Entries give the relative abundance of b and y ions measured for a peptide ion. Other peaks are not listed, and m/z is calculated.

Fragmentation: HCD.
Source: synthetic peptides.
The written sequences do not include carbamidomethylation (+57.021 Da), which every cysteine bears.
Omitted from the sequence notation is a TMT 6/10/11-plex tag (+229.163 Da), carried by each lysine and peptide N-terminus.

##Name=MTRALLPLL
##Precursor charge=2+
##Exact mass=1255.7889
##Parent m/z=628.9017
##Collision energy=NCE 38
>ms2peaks
x=132.102 y=0.060 y1
x=245.186 y=0.230 y2
x=342.239 y=0.620 y3
x=345.202 y=0.130 b4++
x=361.211 y=0.100 b1
x=401.744 y=0.390 b5++
x=455.323 y=0.070 y4
x=458.286 y=0.680 b6++
x=462.258 y=0.040 b2
x=506.812 y=1.000 b7++
x=563.354 y=0.610 b8++
x=618.359 y=0.060 b3
x=689.397 y=0.050 b4
x=795.545 y=0.030 y7
x=802.481 y=0.200 b5
x=896.593 y=0.080 y8
x=915.565 y=0.460 b6
x=1125.702 y=0.050 b8
$$$$

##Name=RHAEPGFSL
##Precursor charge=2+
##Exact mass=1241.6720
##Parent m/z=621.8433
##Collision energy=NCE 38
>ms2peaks
x=110.071 y=0.060 imm H
x=132.102 y=0.190 y1
x=219.134 y=0.510 y2
x=362.209 y=1.000 b4++
x=366.202 y=0.050 y3
x=386.271 y=0.260 b1
x=410.735 y=0.250 b5++
x=423.224 y=0.020 y4
x=439.246 y=0.980 b6++
x=512.780 y=0.770 b7++
x=520.277 y=0.520 y5
x=523.330 y=0.080 b2
x=556.296 y=0.460 b8++
x=594.367 y=0.160 b3
x=723.410 y=0.700 b4
x=857.415 y=0.040 y8
x=877.484 y=0.270 b6
x=1024.553 y=0.100 b7
x=1111.585 y=0.020 b8
$$$$

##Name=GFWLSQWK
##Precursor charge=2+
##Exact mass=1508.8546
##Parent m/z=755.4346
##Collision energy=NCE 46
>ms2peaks
x=287.192 y=0.810 b1
x=376.276 y=0.430 y1
x=434.260 y=1.000 b2
x=562.355 y=0.310 y2
x=620.339 y=0.700 b3
x=690.414 y=0.070 y3
x=733.423 y=0.310 b4
x=777.446 y=0.180 y4
x=820.456 y=0.140 b5
x=890.530 y=0.060 y5
x=948.514 y=0.060 b6
x=1076.609 y=0.010 y6
$$$$

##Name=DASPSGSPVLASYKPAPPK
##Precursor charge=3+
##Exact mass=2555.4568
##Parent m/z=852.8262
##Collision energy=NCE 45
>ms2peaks
x=237.168 y=0.010 y2++
x=285.694 y=0.020 y3++
x=345.197 y=0.820 b1
x=376.276 y=1.000 y1
x=416.234 y=0.380 b2
x=473.328 y=0.610 y2
x=503.266 y=0.510 b3
x=548.368 y=0.020 y6++
x=570.381 y=0.600 y3
x=600.319 y=0.020 b4
x=641.418 y=0.060 y4
x=687.351 y=0.080 b5
x=738.471 y=0.050 y5
x=744.373 y=0.110 b6
x=831.405 y=0.190 b7
x=928.457 y=0.020 b8
x=1027.526 y=0.080 b9
x=1140.610 y=0.030 b10
x=1211.647 y=0.020 b11
x=1298.679 y=0.010 b12
$$$$

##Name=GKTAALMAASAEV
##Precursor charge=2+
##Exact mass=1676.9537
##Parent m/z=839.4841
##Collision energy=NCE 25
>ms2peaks
x=247.129 y=0.020 y2
x=500.831 y=0.060 b6++
x=547.272 y=0.020 y6
x=566.352 y=0.100 b7++
x=601.870 y=0.220 b8++
x=637.389 y=0.380 b9++
x=680.905 y=0.360 b10++
x=716.423 y=0.280 b11++
x=780.945 y=1.000 b12++
x=887.571 y=0.030 b5
x=1000.656 y=0.030 b6
x=1131.696 y=0.030 b7
x=1202.733 y=0.040 b8
x=1273.770 y=0.040 b9
$$$$

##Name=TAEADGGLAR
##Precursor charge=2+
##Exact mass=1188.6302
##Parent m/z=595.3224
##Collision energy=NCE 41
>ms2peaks
x=175.119 y=0.740 y1
x=331.218 y=0.080 b1
x=402.255 y=0.080 b2
x=473.283 y=1.000 y5
x=531.298 y=0.240 b3
x=602.335 y=0.060 b4
x=659.347 y=0.160 y7
x=717.362 y=0.330 b5
x=774.383 y=0.070 b6
x=788.390 y=0.060 y8
x=831.405 y=0.540 b7
x=859.427 y=0.200 y9
x=944.489 y=0.070 b8
$$$$

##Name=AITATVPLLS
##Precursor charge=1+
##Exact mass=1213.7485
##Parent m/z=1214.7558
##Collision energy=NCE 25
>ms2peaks
x=301.207 y=0.020 b1
x=414.291 y=0.050 b2
x=429.271 y=0.050 y4
x=515.339 y=0.050 b3
x=528.339 y=0.010 y5
x=586.376 y=0.100 b4
x=687.424 y=0.280 b5
x=786.492 y=1.000 b6
x=883.545 y=0.010 b7
x=996.629 y=0.080 b8
x=1109.713 y=0.150 b9
$$$$

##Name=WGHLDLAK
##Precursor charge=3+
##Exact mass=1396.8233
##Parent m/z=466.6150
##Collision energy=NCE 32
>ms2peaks
x=305.669 y=0.550 b3++
x=362.211 y=0.060 b4++
x=376.276 y=0.360 y1
x=416.250 y=0.040 b1
x=419.724 y=1.000 b5++
x=447.313 y=0.660 y2
x=473.271 y=0.290 b2
x=476.266 y=0.050 b6++
x=511.785 y=0.010 b7++
x=560.397 y=0.390 y3
x=610.330 y=0.540 b3
x=675.424 y=0.510 y4
x=723.414 y=0.020 b4
x=788.508 y=0.090 y5
x=838.441 y=0.060 b5
x=951.525 y=0.010 b6
$$$$

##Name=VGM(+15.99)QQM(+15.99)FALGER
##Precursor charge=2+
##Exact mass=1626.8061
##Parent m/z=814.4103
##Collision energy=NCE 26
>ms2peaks
x=175.119 y=0.800 y1
x=329.239 y=1.000 b1
x=361.183 y=0.200 y3
x=1299.582 y=0.200 y11
$$$$

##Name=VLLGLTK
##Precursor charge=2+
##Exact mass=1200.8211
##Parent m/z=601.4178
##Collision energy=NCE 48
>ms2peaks
x=329.239 y=1.000 b1
x=376.276 y=0.330 y1
x=442.323 y=0.630 b2
x=477.323 y=0.320 y2
x=555.407 y=0.220 b3
x=590.407 y=0.090 y3
x=612.428 y=0.280 b4
x=647.429 y=0.270 y4
x=725.512 y=0.080 b5
x=760.513 y=0.140 y5
x=826.560 y=0.020 b6
x=873.597 y=0.100 y6
$$$$

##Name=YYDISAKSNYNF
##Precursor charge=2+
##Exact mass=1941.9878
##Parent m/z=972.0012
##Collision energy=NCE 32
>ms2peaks
x=393.234 y=0.320 b1
x=556.297 y=0.160 b2
x=650.371 y=0.230 b7++
x=671.324 y=1.000 b3
x=693.887 y=0.120 b8++
x=750.909 y=0.450 b9++
x=784.408 y=0.210 b4
x=832.440 y=0.340 b10++
x=871.440 y=0.190 b5
x=889.462 y=0.680 b11++
x=942.477 y=0.140 b6
x=1001.525 y=0.180 y6
x=1072.562 y=0.170 y7
x=1159.594 y=0.330 y8
x=1272.679 y=0.480 y9
x=1299.735 y=0.040 b7
x=1387.706 y=0.210 y10
x=1500.810 y=0.030 b9
x=1550.769 y=0.230 y11
$$$$

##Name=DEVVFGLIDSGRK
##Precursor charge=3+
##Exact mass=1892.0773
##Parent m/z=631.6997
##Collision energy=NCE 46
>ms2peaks
x=266.692 y=0.010 y2++
x=295.203 y=0.030 y3++
x=338.719 y=0.850 y4++
x=345.197 y=0.550 b1
x=376.276 y=0.540 y1
x=396.232 y=0.040 y5++
x=452.774 y=0.010 y6++
x=474.240 y=1.000 b2
x=509.316 y=0.010 y7++
x=537.827 y=0.030 y8++
x=573.308 y=0.750 b3
x=589.398 y=0.020 y3
x=611.361 y=0.040 y9++
x=660.896 y=0.030 y10++
x=672.377 y=0.520 b4
x=676.430 y=0.230 y4
x=710.430 y=0.010 y11++
x=791.457 y=0.080 y5
x=819.445 y=0.120 b5
x=876.466 y=0.250 b6
x=904.541 y=0.030 y6
x=989.551 y=0.040 b7
x=1017.625 y=0.010 y7
x=1074.647 y=0.070 y8
x=1217.661 y=0.010 b9
x=1221.715 y=0.060 y9
x=1320.784 y=0.020 y10
$$$$

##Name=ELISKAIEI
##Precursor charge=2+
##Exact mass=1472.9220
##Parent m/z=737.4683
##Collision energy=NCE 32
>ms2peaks
x=261.145 y=0.010 y2
x=359.213 y=0.250 b1
x=472.297 y=0.190 b2
x=515.339 y=0.230 b5++
x=550.858 y=0.510 b6++
x=585.381 y=0.190 b3
x=607.400 y=0.870 b7++
x=671.921 y=1.000 b8++
x=672.413 y=0.540 b4
x=802.524 y=0.040 y5
x=889.556 y=0.150 y6
x=1002.640 y=0.090 y7
x=1115.724 y=0.090 y8
$$$$